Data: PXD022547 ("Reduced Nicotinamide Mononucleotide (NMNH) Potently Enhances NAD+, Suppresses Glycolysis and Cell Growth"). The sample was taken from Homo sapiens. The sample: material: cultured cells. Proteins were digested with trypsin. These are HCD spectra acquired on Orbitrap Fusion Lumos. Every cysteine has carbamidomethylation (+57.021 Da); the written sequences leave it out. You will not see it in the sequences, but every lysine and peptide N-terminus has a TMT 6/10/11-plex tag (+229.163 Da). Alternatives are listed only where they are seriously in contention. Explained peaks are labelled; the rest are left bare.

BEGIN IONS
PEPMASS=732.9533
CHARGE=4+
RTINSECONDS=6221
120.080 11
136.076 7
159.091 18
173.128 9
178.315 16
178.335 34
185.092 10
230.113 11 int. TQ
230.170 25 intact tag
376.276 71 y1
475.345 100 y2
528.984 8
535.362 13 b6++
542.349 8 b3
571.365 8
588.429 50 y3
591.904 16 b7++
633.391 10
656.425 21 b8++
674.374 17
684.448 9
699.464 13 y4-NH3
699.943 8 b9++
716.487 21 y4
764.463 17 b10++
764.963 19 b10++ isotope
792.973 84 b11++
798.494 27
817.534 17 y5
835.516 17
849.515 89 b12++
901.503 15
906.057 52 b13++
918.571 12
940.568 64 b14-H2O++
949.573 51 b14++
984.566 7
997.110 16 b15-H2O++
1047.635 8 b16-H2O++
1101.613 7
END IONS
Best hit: LQALGKIESEGLLSLTTQLVK
Assignment confidence: 99%
Alternative assignments: none close
Modifications: only the fixed ones | Elemental formula: C124[13C]12H237N28[15N]3O38 | Calculated monoisotopic mass: 2927.7879 Da | Mass error: -1.3 ppm | Intensity explained: 76% | Bond coverage: 15 of 20 | Protein match: Small ribosomal subunit protein mS27 (MRPS27, Q92552) | Position in protein: 341-361 | Organism: Homo sapiens | Observed mass: 2927.784 Da | Residues whose order the peaks leave open: L1-A3, L4-K6, L15-T16